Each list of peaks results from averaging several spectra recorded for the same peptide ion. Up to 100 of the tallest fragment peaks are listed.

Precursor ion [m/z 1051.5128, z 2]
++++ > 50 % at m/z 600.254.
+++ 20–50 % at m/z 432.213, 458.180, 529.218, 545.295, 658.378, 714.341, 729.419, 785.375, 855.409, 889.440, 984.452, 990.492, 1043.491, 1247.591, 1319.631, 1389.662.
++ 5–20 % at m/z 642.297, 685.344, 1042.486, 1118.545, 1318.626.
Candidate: AEADAAAIAAEQTC(cam)ALLEQR (confidence 99%)
Modifications: carbamidomethylation on C14
Elemental formula: C86H144N26O33S
Share of listed intensity explained: 82%
Bond coverage: 13 of 19
Stretches of unproven order: A1-A5, E18-R20
Fragment matches:
* 432.213 = y3
* 545.295 = y4
* 658.378 = y5
* 729.419 = y6
* 889.440 = y7
* 990.492 = y8
* 1118.545 = y9
* 1247.591 = y10
* 1318.626 = y11
* 1389.662 = y12
* 458.180 = b5
* 529.218 = b6
* 600.254 = b7
* 855.409 = b10
* 984.452 = b11
* 1042.486 = p-H2O++
* 1319.631 = y11 iso1

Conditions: The analysed material came from Zea mays. Fragmentation: CID.